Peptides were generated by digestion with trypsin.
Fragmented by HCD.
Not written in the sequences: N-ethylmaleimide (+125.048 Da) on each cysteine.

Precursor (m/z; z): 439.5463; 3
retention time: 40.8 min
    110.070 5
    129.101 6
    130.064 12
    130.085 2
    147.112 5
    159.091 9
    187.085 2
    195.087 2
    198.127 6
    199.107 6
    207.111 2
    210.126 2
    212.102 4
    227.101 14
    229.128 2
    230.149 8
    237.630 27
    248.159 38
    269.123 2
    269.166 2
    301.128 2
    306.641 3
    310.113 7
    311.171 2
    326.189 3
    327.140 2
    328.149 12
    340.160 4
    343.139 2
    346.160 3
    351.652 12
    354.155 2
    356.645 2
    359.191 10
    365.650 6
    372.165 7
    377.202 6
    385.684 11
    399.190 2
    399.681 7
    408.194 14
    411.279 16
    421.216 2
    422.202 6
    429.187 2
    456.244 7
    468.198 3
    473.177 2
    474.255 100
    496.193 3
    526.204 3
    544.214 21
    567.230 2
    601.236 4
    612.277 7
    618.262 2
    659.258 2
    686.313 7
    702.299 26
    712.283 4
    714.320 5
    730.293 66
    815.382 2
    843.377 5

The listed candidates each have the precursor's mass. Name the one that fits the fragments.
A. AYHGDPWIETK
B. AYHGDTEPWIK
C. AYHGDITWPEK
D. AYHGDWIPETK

D, peptide AYHGDWIPETK.

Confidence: 0.99
Fragment ions: 147.11 -> y1, 248.16 -> y2, 377.20 -> y3, 474.26 -> y4, 237.63 -> y4(2+), 372.17 -> b3, 429.19 -> b4, 544.21 -> b5, 730.29 -> b6, 365.65 -> b6(2+), 843.38 -> b7, 129.10 -> y1-H2O, 130.09 -> y1-NH3, 230.15 -> y2-H2O, 359.19 -> y3-H2O, 456.24 -> y4-H2O, 354.16 -> b3-H2O, 526.20 -> b5-H2O, 712.28 -> b6-H2O, 356.65 -> b6-H2O(2+), 207.11 -> a2, 702.30 -> a6, 815.38 -> a7, 195.09 -> HG internal, 199.11 -> PE-CO internal, 227.10 -> PE internal, 301.13 -> YH internal, 310.11 -> HGD internal, 328.15 -> PET internal, 473.18 -> YHGD internal, 496.19 -> HGDW internal, 110.07 -> H immonium, 159.09 -> W immonium